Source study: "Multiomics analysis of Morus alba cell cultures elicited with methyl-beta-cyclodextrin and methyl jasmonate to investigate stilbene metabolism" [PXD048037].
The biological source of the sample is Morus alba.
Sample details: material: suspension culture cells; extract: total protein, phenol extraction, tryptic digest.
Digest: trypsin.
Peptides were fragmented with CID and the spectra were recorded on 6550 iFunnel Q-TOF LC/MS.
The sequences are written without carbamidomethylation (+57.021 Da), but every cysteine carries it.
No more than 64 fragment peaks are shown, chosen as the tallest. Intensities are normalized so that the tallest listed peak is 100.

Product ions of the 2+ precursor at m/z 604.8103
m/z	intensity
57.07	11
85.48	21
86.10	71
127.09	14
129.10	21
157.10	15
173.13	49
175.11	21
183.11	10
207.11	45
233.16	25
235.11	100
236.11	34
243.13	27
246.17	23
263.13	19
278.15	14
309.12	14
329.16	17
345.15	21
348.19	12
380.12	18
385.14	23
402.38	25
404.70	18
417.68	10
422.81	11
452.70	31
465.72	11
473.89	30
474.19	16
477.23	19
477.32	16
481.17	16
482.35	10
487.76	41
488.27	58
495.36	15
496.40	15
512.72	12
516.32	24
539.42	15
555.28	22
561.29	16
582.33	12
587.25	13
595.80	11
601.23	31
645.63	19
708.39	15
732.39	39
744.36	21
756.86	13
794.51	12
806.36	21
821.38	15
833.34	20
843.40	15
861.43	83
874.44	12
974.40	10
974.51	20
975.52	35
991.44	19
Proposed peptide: SFIEESQAGIK
P(correct): 99%
Mass error: -2.0 ppm
Bonds covered: 6 of 10
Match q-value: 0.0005
Protein match: RNA-binding protein Nova-1 (L484_007994, W9QT90)
Observed mass: 1207.606 Da
Labelled peaks:
57.07	11	none
85.48	21	none
86.10	71	imm. L/I
127.09	14	none
129.10	21	y1-H2O+
157.10	15	none
173.13	49	none
175.11	21	none
183.11	10	none
207.11	45	a2+
233.16	25	none
235.11	100	b2+
236.11	34	none
243.13	27	none
246.17	23	none
263.13	19	none
278.15	14	none
309.12	14	none
329.16	17	none
345.15	21	none
348.19	12	b3+
380.12	18	none
385.14	23	none
402.38	25	none
404.70	18	none
417.68	10	none
422.81	11	none
452.70	31	none
465.72	11	none
473.89	30	none
474.19	16	none
477.23	19	b4+
477.32	16	none
481.17	16	none
482.35	10	none
487.76	41	y9++
488.27	58	none
495.36	15	none
496.40	15	none
512.72	12	none
516.32	24	y5+
539.42	15	none
555.28	22	none
561.29	16	y10++
582.33	12	none
587.25	13	none
595.80	11	p-H2O++
601.23	31	none
645.63	19	none
708.39	15	none
732.39	39	y7+
744.36	21	none
756.86	13	none
794.51	12	none
806.36	21	none
821.38	15	b7+
833.34	20	none
843.40	15	none
861.43	83	y8+
874.44	12	none
974.40	10	none
974.51	20	y9+
975.52	35	none
991.44	19	none